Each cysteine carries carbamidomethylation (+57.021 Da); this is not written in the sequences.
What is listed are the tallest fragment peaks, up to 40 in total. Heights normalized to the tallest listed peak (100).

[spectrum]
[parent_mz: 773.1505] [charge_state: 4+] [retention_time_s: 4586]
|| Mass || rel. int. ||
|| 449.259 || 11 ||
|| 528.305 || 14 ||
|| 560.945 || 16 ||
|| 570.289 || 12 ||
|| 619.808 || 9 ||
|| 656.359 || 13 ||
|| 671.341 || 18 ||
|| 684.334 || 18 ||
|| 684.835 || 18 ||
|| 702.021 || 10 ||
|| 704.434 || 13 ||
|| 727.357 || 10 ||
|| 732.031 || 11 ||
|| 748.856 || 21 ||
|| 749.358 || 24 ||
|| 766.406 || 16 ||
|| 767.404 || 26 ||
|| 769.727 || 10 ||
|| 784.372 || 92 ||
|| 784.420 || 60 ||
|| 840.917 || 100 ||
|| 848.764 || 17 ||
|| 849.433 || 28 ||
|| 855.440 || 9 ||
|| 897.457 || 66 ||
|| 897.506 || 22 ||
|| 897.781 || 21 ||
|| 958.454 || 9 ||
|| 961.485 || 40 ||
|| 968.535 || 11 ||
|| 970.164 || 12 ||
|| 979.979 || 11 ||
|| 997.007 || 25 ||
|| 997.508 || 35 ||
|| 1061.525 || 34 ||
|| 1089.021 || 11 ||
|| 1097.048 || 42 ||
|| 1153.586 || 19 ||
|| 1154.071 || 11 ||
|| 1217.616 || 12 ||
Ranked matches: unassigned

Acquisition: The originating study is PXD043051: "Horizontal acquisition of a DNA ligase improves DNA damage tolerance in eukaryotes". Species: Adineta vaga. Sample conditions: material: whole animal soluble protein extract. The protease here was trypsin. Spectra from timsTOF Pro.